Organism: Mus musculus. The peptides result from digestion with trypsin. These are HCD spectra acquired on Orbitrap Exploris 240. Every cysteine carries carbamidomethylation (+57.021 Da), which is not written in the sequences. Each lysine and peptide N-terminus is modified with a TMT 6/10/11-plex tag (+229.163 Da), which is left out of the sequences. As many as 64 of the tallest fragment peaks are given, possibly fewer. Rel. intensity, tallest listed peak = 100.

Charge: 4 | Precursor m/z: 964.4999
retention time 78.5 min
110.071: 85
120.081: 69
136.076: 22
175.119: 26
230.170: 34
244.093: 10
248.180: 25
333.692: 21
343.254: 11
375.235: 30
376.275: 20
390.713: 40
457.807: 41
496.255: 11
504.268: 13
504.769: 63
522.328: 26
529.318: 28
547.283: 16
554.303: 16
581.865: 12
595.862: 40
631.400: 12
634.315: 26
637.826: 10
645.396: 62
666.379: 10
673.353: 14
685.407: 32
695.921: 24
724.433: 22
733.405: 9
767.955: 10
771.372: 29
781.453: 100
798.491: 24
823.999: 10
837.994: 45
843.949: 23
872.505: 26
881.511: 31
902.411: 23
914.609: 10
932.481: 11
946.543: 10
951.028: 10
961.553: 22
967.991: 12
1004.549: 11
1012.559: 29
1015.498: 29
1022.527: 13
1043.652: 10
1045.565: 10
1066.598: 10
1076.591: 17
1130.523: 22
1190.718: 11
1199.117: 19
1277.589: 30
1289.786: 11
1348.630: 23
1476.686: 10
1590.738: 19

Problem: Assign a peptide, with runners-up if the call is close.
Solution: IKVDEFVTGNLSFDQINQAFDLMHSGDSIR (prob. 0.99)

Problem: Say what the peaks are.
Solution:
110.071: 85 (H immonium)
120.081: 69 (F immonium)
136.076: 22 (unassigned)
175.119: 26 (y1)
230.170: 34 (tag ion)
244.093: 10 (internal DQ)
248.180: 25 (unassigned)
333.692: 21 (unassigned)
343.254: 11 (b1)
375.235: 30 (y3)
376.275: 20 (unassigned)
390.713: 40 (unassigned)
457.807: 41 (b4(2+))
496.255: 11 (unassigned)
504.268: 13 (unassigned)
504.769: 63 (unassigned)
522.328: 26 (b5(2+))
529.318: 28 (unassigned)
547.283: 16 (y5)
554.303: 16 (unassigned)
581.865: 12 (unassigned)
595.862: 40 (b6(2+))
631.400: 12 (unassigned)
634.315: 26 (y6)
637.826: 10 (unassigned)
645.396: 62 (b7(2+))
666.379: 10 (unassigned)
673.353: 14 (unassigned)
685.407: 32 (unassigned)
695.921: 24 (b8(2+))
724.433: 22 (b9(2+))
733.405: 9 (unassigned)
767.955: 10 (unassigned)
771.372: 29 (y7)
781.453: 100 (b10(2+))
798.491: 24 (unassigned)
823.999: 10 (unassigned)
837.994: 45 (b11(2+))
843.949: 23 (unassigned)
872.505: 26 (b12-H2O(2+))
881.511: 31 (b12(2+))
902.411: 23 (y8)
914.609: 10 (b4)
932.481: 11 (unassigned)
946.543: 10 (unassigned)
951.028: 10 (unassigned)
961.553: 22 (unassigned)
967.991: 12 (unassigned)
1004.549: 11 (unassigned)
1012.559: 29 (b14(2+))
1015.498: 29 (y9)
1022.527: 13 (unassigned)
1043.652: 10 (b5)
1045.565: 10 (unassigned)
1066.598: 10 (unassigned)
1076.591: 17 (b15(2+))
1130.523: 22 (y10)
1190.718: 11 (b6)
1199.117: 19 (unassigned)
1277.589: 30 (y11)
1289.786: 11 (b7)
1348.630: 23 (y12)
1476.686: 10 (y13)
1590.738: 19 (y14)

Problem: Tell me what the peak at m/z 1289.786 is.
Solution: The m/z 1289.786 peak is b7, meaning the first 7 residues (IKVDEFV), charge 1+.

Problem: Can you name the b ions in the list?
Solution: b1, b4, b5, b6, b7, b8, b9, b10, b11, b12, b14 and b15.

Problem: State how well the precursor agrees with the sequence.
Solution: With a calculated m/z of 964.5001, the error comes to -0.3 ppm.